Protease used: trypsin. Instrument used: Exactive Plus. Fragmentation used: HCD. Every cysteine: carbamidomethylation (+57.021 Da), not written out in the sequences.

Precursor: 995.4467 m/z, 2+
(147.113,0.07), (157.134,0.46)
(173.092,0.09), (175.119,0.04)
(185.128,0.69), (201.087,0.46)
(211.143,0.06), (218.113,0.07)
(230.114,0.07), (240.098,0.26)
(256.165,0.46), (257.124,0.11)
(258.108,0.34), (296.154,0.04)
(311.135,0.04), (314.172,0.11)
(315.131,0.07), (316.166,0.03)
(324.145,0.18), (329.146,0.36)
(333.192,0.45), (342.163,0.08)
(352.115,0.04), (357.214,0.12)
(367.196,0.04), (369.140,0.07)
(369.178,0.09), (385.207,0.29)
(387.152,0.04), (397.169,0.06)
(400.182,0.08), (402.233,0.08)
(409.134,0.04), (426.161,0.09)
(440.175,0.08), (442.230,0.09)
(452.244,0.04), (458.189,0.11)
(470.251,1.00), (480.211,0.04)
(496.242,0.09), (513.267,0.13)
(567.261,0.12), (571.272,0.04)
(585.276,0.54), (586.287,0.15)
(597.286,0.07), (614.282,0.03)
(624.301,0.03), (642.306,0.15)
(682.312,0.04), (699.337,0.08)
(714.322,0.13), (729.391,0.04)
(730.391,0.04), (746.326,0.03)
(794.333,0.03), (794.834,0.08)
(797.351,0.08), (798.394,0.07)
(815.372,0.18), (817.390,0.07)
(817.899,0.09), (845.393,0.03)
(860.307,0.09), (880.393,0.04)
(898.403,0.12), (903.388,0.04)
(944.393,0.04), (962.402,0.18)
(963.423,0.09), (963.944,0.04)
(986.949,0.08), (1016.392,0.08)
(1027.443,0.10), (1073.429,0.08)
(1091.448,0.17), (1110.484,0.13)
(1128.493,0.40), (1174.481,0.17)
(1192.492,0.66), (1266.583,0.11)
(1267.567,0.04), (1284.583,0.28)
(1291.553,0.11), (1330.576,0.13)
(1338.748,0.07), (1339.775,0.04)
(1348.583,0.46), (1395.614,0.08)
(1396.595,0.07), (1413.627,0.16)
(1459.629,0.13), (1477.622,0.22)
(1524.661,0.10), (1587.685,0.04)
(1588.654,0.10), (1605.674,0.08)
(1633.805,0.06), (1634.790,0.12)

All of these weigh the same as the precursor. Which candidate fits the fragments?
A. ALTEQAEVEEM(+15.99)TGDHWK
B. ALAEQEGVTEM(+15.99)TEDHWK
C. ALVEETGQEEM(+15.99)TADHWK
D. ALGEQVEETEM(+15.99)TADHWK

B fits best. b and y ions matched: 8 for A, 21 for B, 6 for C and 7 for D.

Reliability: secure
Peak identities: 147.113 (y(1)+); 157.134 (a(2)+); 173.092 (int(AE-CO)); 185.128 (b(2)+); 201.087 (int(AE)); 230.114 (int(EQ-CO)); 240.098 (int(EQ-H2O)); 256.165 (b(3)+); 258.108 (int(EQ)); 311.135 (int(AEQ-H2O)); 314.172 (int(LAE)); 315.131 (int(QEG)); 316.166 (y(2)-NH3+); 324.145 (int(HW)); 329.146 (int(AEQ)); 333.192 (y(2)+); 357.214 (a(4)+); 367.196 (b(4)-H2O+); 369.140 (int(EQE-H2O)); 385.207 (b(4)+); 387.152 (int(EQE)); 442.230 (int(LAEQ)); 458.189 (int(AEQE)); 470.251 (y(3)+); 496.242 (b(5)-NH3+); 513.267 (b(5)+); 567.261 (y(4)-H2O+); 585.276 (y(4)+); 624.301 (b(6)-H2O+); 642.306 (b(6)+); 682.312 (b(7)-NH3+); 699.337 (b(7)+); 714.322 (y(5)+); 794.333 (y(13)-H2O++); 794.834 (y(13)-NH3++); 797.351 (y(6)-H2O+); 798.394 (b(8)+); 815.372 (y(6)+); 898.403 (y(7)-CH4SO+); 903.388 (y(15)++); 944.393 (y(7)-H2O+); 962.402 (y(7)+); 986.949 (parent-NH3++); 1027.443 (y(8)-CH4SO+); 1073.429 (y(8)-H2O+); 1091.448 (y(8)+); 1128.493 (y(9)-CH4SO+); 1174.481 (y(9)-H2O+); 1192.492 (y(9)+); 1284.583 (y(11)-CH4SO+); 1291.553 (y(10)+); 1330.576 (y(11)-H2O+); 1348.583 (y(11)+); 1413.627 (y(12)-CH4SO+); 1459.629 (y(12)-H2O+); 1477.622 (y(12)+); 1587.685 (y(13)-H2O+); 1588.654 (y(13)-NH3+); 1605.674 (y(13)+)